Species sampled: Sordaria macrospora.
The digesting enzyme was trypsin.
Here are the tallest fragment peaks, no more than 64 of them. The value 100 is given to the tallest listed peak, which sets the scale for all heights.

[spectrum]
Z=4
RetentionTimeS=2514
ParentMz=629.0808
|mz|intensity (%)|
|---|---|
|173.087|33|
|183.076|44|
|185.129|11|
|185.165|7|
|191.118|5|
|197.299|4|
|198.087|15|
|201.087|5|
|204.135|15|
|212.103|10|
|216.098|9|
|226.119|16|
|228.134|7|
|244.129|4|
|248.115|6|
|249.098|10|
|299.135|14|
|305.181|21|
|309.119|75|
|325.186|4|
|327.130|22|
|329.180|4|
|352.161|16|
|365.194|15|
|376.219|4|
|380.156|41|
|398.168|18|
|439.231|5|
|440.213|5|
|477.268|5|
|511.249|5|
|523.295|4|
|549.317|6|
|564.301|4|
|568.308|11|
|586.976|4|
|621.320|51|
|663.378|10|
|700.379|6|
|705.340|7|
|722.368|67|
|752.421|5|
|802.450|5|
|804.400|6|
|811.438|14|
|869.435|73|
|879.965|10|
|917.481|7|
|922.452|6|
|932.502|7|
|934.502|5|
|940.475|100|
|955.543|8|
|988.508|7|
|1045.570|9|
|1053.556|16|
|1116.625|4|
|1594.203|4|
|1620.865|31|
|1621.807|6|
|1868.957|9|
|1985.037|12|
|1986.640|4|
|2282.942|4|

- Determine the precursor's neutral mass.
  Neutral mass = 4 × (m/z − 1.00728) = 2512.294 Da.

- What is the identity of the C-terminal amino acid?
  Lysine, written K.

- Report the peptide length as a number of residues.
  25 residues long.

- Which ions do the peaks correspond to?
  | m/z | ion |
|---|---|
| 183.076 | b2-H2O+ |
| 185.129 | internal AL |
| 198.087 | internal AGS-H2O |
| 201.087 | b2+ |
| 204.135 | y2+ |
| 216.098 | internal AGS |
| 226.119 | internal PQ |
| 228.134 | internal VQ |
| 244.129 | internal DK |
| 305.181 | y3+ |
| 325.186 | internal PQV |
| 327.130 | b4-H2O+ |
| 329.180 | internal GSAL |
| 365.194 | internal VQH |
| 376.219 | y4+ |
| 398.168 | b5-H2O+ |
| 440.213 | internal PQVD |
| 477.268 | y5+ |
| 511.249 | b6-H2O+ |
| 564.301 | y6+ |
| 568.308 | internal PQVDK |
| 621.320 | y7+ |
| 705.340 | y8-NH3+ |
| 722.368 | y8+ |
| 869.435 | y9+ |
| 940.475 | y10+ |
| 1053.556 | y11+ |
| 1620.865 | y16+ |
| 1868.957 | y18-NH3+ |
| 1985.037 | y19+ |

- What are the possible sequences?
  EAGSALVQHPQVDKIAFTGSTATGK
Probability: 99%

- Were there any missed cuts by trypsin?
  1, C-terminal to K14.